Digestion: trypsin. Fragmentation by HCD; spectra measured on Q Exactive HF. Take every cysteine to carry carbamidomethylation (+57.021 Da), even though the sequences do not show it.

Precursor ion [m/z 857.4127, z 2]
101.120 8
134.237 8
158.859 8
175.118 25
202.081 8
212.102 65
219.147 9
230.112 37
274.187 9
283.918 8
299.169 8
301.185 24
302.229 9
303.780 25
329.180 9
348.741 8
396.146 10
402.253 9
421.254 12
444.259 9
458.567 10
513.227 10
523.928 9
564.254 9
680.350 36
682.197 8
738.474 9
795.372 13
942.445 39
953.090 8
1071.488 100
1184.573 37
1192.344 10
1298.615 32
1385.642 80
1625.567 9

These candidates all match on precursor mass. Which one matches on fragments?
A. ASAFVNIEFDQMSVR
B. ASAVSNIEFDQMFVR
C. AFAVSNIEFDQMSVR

B fits best.

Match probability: 99%
Interpreted peaks: 175.118 is y1 +R; 274.187 is y2 +V; 421.254 is y3 +F; 680.350 is y5 +QM; 795.372 is y6 +D; 942.445 is y7 +F; 1071.488 is y8 +E; 1184.573 is y9 +I; 1298.615 is y10 +N; 1385.642 is y11 +S; 230.112 is b3 +ASA; 329.180 is b4 +V; 212.102 is b3-18; 513.227 is b6-17; 301.185 is a4; 202.081 is internal SN